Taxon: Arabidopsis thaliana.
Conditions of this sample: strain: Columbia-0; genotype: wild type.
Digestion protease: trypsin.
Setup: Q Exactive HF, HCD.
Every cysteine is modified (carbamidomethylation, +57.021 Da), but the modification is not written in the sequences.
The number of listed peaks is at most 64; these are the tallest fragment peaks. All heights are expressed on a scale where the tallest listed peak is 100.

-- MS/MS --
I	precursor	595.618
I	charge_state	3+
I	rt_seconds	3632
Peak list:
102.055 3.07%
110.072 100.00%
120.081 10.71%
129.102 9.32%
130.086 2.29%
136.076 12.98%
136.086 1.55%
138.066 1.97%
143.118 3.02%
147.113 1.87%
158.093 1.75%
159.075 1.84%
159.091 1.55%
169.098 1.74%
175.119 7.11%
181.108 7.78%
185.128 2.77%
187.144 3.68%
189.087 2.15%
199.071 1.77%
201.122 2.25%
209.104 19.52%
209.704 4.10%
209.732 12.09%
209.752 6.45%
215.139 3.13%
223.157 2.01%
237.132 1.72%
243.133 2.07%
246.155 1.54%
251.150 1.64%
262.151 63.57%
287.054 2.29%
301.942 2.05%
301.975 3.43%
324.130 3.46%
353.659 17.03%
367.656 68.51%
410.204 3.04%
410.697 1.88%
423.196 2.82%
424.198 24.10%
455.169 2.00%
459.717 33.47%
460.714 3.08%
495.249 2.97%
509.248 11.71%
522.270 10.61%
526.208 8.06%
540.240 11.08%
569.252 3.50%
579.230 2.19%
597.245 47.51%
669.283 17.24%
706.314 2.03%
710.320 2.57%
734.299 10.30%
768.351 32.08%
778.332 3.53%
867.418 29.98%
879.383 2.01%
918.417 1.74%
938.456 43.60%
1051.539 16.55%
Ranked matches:
1. HADMAAHLAVVEYDSR (prob. 99%)
Calculated monoisotopic mass: 1783.8312 Da
Matched intensity: 81%
Bonds covered: 13 of 15
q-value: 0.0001
Neutral mass: 1783.832 Da
Stretches of unproven order: H1-A2, Y13-D14
Explained peaks: 175.12 is y1 | 262.15 is y2 | 540.24 is y4 | 669.28 is y5 | 768.35 is y6 | 867.42 is y7 | 938.46 is y8 | 1051.54 is y9 | 209.10 is b2 | 324.13 is b3 | 455.17 is b4 | 526.21 is b5 | 597.25 is b6 | 734.30 is b7 | 367.66 is b7^2+ | 424.20 is b8^2+ | 918.42 is b9 | 459.72 is b9^2+ | 509.25 is b10^2+ | 158.09 is y1-17 | 579.23 is b6-18 | 181.11 is a2 | 569.25 is a6 | 185.13 is internal LA | 223.16 is internal HL-28 | 251.15 is internal HL | 102.06 is immonium E | 110.07 is immonium H | 136.08 is immonium Y